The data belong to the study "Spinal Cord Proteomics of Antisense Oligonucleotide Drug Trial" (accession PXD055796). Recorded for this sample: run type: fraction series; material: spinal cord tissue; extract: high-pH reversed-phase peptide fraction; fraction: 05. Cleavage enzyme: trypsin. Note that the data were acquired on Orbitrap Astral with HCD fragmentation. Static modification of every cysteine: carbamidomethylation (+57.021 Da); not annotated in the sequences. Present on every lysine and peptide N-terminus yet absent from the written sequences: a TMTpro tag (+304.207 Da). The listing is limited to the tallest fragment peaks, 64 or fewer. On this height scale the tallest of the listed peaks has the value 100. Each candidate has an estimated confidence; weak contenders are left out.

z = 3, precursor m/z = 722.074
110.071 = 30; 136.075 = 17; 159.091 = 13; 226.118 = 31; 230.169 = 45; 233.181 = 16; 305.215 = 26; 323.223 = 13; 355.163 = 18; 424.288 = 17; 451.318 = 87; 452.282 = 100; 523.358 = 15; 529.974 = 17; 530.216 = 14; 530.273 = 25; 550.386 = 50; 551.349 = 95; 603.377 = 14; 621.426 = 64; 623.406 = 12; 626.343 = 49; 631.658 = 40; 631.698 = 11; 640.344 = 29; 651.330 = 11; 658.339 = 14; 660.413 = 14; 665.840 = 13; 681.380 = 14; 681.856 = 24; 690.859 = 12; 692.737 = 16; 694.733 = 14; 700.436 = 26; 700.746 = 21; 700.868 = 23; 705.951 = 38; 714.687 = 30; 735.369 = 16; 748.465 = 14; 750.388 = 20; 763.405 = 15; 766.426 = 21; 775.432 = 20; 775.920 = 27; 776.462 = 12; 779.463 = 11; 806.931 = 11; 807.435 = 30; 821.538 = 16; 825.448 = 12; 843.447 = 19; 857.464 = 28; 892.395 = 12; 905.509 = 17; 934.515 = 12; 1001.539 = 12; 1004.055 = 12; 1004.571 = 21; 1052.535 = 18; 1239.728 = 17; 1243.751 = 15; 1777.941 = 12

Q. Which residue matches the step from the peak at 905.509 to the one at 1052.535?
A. The two peaks differ by 147.026; this matches methionine (M) with oxidation, residue mass 147.035.

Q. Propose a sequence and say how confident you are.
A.
1) FVPQEM(ox)GPHTVAVK (confident, 99%)

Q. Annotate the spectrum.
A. {"H immonium": 110.071, "cleaved tag": 305.215, "internal-PQE": 355.163, "a1": 424.288, "y1": 451.318, "b1": 452.282, "a2": 523.358, "y2": 550.386, "b2": 551.349, "y3": 621.426, "a4": 748.465, "y11-NH3^2+": 750.388, "y12-CH4SO^2+": 775.432, "b4": 776.462, "y12^2+": 807.435, "y5": 821.538, "b5": 905.509, "b6": 1052.535}

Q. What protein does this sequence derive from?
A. Filamin-C (FLNC, Q14315), residues 2278 to 2291.

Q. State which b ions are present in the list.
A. b1, b2, b4, b5 and b6.